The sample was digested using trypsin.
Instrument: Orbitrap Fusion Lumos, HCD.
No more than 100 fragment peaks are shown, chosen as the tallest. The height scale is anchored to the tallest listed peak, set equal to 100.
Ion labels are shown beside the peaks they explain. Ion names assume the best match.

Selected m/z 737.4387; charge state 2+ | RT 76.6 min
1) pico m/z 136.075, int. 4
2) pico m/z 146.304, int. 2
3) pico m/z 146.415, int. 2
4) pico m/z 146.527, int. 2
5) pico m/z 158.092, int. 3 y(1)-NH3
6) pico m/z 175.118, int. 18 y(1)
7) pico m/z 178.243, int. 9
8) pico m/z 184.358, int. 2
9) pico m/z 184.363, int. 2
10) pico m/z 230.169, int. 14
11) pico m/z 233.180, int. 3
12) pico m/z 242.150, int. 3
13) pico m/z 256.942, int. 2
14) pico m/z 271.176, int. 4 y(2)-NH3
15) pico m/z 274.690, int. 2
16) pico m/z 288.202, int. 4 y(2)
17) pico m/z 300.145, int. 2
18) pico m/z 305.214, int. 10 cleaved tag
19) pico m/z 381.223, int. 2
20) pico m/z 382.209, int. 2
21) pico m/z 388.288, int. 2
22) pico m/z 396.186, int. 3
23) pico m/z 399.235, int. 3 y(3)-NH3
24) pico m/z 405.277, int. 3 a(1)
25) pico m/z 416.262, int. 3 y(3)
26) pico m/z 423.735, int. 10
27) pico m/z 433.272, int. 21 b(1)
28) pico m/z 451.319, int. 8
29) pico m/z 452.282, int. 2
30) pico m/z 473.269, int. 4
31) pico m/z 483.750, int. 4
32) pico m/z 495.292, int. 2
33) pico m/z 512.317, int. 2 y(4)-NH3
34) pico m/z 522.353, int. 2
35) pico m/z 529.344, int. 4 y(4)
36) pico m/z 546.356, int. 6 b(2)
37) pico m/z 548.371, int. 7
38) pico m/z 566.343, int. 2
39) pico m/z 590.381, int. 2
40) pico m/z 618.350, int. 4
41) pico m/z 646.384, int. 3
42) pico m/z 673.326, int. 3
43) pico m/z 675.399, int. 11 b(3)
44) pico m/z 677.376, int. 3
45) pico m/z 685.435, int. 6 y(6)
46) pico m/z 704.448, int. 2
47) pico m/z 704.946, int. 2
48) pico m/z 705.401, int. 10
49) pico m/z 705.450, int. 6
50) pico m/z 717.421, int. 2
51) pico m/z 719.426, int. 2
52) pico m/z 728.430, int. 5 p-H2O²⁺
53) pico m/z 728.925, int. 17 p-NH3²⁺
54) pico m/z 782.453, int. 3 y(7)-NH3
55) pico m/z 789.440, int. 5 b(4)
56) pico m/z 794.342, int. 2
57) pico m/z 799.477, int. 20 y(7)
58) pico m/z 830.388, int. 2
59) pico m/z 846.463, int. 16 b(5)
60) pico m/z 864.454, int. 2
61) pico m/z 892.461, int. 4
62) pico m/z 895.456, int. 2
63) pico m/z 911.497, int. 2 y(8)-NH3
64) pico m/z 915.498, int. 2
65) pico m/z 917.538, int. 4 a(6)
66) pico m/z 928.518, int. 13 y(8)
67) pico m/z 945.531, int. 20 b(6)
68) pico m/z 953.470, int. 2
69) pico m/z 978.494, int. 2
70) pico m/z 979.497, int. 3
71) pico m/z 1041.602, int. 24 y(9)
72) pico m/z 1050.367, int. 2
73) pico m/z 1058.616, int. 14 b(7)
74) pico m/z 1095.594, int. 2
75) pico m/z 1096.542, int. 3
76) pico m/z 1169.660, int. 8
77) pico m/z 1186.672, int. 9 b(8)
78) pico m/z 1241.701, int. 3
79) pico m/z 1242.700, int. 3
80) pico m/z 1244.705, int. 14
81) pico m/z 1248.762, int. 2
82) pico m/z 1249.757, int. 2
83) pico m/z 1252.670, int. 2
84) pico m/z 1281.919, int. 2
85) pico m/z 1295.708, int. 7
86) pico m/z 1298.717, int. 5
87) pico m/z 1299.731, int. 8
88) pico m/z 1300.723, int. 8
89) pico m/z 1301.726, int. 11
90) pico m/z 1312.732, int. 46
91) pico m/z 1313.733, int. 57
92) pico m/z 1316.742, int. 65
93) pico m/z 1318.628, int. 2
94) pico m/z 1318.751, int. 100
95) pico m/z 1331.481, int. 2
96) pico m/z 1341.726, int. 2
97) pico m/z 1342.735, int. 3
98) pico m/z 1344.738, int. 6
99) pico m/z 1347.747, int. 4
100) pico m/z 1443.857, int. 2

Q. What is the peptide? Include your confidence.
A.
  [TMTpro]-QLENGVLQIR: 99%

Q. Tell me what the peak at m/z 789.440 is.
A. m/z 789.440 is due to b(4), that is, the first 4 residues (QLEN), charge 1+.

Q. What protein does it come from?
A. Roundabout homolog 1 (ROBO1, Q9Y6N7), residues 504 to 513.

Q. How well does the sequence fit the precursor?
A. Calc. m/z 737.4391, error -0.5 ppm.

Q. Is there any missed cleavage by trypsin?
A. None were missed.